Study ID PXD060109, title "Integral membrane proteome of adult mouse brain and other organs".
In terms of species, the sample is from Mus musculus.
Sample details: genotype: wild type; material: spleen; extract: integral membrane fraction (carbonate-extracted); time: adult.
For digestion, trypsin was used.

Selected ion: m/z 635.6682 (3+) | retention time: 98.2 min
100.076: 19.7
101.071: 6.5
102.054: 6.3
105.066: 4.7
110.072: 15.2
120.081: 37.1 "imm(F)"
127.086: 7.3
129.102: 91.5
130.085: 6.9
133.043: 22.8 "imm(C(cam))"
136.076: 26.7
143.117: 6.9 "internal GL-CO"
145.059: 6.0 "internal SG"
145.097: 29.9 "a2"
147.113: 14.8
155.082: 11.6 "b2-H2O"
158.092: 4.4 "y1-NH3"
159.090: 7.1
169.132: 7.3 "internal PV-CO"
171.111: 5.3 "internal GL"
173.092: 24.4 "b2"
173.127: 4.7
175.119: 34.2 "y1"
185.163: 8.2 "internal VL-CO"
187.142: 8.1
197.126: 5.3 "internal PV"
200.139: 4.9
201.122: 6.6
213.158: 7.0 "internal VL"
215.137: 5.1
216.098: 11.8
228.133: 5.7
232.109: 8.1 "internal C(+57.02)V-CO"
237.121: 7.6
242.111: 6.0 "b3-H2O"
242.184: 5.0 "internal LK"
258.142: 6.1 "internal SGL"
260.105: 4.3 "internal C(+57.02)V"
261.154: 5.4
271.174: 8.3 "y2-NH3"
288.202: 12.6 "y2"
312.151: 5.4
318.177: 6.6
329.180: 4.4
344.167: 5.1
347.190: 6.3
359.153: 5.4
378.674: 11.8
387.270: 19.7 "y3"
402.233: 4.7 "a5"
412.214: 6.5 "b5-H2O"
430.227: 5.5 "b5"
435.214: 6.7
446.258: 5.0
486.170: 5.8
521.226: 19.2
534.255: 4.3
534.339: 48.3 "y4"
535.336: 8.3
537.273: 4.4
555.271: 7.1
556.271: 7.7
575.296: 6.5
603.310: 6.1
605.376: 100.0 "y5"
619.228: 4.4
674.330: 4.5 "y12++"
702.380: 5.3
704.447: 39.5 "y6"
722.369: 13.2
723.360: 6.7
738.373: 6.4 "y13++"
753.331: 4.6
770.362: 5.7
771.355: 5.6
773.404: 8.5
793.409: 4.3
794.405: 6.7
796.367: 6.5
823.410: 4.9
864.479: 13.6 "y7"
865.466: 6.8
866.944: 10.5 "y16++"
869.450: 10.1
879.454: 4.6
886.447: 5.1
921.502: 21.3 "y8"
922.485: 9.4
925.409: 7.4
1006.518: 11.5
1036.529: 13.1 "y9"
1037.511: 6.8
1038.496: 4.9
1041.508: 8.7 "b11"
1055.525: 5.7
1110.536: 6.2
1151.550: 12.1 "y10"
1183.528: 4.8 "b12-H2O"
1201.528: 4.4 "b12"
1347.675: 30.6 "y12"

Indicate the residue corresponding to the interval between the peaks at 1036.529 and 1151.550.
Taking the difference yields 115.021, in agreement with aspartate (D), residue mass 115.027.

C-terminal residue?
Arginine, symbol R.

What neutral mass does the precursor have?
Evaluating 3 × (m/z − 1.00728) gives 1903.983 Da.

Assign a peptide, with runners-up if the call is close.
ATSGLKPVDN(+0.98)GC(+57.02)VAFVLR
How sure: 0.98

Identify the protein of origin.
Endoplasmic reticulum transmembrane helix translocase (Atp13a1, Q9EPE9), residues 396 to 413.